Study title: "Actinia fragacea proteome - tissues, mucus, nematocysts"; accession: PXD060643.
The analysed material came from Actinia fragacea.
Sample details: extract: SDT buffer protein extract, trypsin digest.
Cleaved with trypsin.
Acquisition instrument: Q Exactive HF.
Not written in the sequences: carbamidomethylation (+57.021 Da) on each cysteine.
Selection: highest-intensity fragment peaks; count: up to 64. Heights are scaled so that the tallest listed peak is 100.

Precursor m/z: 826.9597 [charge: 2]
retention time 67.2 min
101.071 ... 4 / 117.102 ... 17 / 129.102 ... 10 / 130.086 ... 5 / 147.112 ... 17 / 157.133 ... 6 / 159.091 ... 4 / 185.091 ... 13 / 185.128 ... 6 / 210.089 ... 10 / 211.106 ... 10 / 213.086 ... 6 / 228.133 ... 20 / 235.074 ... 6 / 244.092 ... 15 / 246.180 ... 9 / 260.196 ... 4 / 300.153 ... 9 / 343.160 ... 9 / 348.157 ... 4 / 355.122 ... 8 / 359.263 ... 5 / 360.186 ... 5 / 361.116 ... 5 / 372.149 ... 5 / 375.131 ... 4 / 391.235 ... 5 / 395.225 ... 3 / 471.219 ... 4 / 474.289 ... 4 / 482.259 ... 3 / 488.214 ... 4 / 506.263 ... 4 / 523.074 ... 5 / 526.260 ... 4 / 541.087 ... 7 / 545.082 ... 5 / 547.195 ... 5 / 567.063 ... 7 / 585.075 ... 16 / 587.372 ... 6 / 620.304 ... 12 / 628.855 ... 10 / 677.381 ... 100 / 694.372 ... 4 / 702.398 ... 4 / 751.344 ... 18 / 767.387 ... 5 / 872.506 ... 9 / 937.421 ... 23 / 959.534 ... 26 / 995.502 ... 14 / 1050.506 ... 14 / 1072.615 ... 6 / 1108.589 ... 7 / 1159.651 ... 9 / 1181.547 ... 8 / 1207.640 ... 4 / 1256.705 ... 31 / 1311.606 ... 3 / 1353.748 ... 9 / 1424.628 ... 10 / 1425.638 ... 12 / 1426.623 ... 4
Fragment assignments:
677.381	y13 2+
1256.705	y12
959.534	y9
147.112	y1
185.091	internal PS
628.855	y12 2+
129.102	y1-H2O
246.180	y2
1159.651	y11
1353.748	y13
872.506	y8
300.153	b3
587.372	y5
1072.615	y10
213.086	internal DP
185.128	b2
157.133	a2
130.086	y1-NH3
359.263	y3
694.372	b7
702.398	y6
474.289	y4
482.259	internal PPSIS
395.225	internal PPSI
Matches:
1) IADPPSISGLDLDIVK (near certain)
Elemental formula: C74H125N17O25 | Theoretical neutral mass: 1651.9033 Da | Error: +1.0 ppm | Protein match: Splicing factor 3A subunit 1 (LOC116294800, A0A6P8HPL6) | Position in protein: 130-145 | Neutral mass: 1651.905 Da | Termini: one end was not made by the enzyme | Residues the ladder does not order: I1-A2, G9-L10